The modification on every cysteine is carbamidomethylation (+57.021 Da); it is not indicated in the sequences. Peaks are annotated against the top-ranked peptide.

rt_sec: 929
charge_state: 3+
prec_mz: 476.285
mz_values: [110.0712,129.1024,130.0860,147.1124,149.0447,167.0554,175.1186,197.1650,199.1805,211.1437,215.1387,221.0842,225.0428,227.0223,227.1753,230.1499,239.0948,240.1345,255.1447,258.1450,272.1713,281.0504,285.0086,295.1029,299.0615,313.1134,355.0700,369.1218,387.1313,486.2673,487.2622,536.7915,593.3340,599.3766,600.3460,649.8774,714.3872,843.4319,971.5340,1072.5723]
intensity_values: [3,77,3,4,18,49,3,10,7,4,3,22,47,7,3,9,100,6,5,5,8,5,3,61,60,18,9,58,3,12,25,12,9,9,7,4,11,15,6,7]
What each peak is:
487.2622  y(4)
843.4319  y(7)
536.7915  y(9) 2+
486.2673  y(8) 2+
714.3872  y(6)
593.3340  y(10) 2+
272.1713  y(2)
1072.5723  y(9)
600.3460  y(5)
971.5340  y(8)
255.1447  y(2)-NH3
649.8774  y(11) 2+
175.1186  y(1)
Suggested sequence: KIITKENISQPR, 99%
Mods: none; Elemental formula: C62H111N19O19; Calculated mass: 1425.8304 Da; Bonds covered: 10 of 11; Species: Homo sapiens; Measured neutral mass: 1425.833 Da; Residues whose order the peaks leave open: S9-Q10

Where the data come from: In terms of species, the sample is from Homo sapiens. Conditions of this sample: material: urine; clinical group: healthy; extract: protein fraction (ultrafiltration retentate, digested); fraction: fraction 7-9; method: LC-MS/MS, Q Exactive. The method of fragmentation was HCD.